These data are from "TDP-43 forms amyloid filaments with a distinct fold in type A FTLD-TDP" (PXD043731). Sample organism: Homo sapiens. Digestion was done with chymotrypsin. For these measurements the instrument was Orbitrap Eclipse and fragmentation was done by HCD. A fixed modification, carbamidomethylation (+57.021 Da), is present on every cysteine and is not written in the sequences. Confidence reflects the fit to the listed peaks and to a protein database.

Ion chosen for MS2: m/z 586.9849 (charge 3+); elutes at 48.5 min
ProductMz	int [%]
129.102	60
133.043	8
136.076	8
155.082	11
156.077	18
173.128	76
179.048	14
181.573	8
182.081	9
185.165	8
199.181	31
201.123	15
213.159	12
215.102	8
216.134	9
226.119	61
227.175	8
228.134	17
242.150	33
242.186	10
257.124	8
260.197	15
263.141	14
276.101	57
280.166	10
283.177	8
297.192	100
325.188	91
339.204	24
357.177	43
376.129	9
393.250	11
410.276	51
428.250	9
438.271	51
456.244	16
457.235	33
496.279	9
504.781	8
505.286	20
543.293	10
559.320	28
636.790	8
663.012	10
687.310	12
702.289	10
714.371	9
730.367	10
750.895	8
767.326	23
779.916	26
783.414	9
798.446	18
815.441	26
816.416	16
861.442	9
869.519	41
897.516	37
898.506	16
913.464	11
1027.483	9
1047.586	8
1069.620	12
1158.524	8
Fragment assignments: 260.20 = y2 +KL, 1069.62 = y9, 779.92 = y13++, 201.12 = b2 +TV, 242.19 = y2-H2O, 173.13 = a2, 133.04 = imm. C(cam)
Top hit: TVSKNCPDQDLKIKL, 0.40
Measured neutral mass: 1757.933 Da